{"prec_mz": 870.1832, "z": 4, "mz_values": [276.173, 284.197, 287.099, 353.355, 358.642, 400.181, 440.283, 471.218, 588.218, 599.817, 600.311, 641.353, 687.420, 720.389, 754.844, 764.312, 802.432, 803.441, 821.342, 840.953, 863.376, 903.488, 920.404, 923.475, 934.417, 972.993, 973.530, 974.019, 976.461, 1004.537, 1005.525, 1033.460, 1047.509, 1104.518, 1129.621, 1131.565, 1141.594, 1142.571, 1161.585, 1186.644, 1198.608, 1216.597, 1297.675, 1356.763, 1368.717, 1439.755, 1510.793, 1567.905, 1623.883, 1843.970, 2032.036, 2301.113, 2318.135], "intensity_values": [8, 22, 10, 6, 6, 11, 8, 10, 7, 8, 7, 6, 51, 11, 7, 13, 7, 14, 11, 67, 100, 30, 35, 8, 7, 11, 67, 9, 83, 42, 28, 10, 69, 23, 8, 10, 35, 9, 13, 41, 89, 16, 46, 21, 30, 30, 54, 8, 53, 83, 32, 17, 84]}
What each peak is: b2 = 276.173, VIA internal = 284.197, GND internal = 287.099, LGND internal = 400.181, y10²⁺ = 599.817, b11-H2O²⁺ = 600.311, y6 = 687.420, y13²⁺ = 720.389, b6 = 764.312, y7 = 802.432, y15-H2O²⁺ = 803.441, y16²⁺ = 840.953, b7 = 863.376, y8 = 903.488, y18²⁺ = 972.993, b8 = 976.461, y9 = 1004.537, b9 = 1047.509, b22-H2O²⁺ = 1131.565, b10-H2O = 1142.571, y10 = 1198.608, y11 = 1297.675, y12 = 1368.717, y13 = 1439.755, y14 = 1510.793, y15 = 1623.883, y17 = 1843.970, y19 = 2032.036, y22-NH3 = 2301.113, y22 = 2318.135
Ranked matches:
* FKDEDEVIALGNDSTYGLAAAVH(+57.02)TTDLNTAIR, 90%
Modified residues: carbamidomethylation on H23
Elemental formula: C150H237N41O54
Calculated monoisotopic mass: 3476.7060 Da
Matched intensity: 74%
Bonds covered: 20 of 31
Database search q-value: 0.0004
Source protein: Aldehyde dehydrogenase (BJF96_g7982, A0A2J8BVM0)
Protein's organism: Verticillium dahliae

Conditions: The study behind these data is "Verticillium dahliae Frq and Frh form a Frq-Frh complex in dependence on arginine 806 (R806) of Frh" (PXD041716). This one is from Verticillium dahliae JR2. Sample conditions: strain: JR2; material: mycelium; medium: simulated xylem medium; time: 2 days; extract: GFP pull-down eluate. Protease used: trypsin. Instrument | Q Exactive HF. Fragments with a clear isotope pattern were recalculated as singly charged ions.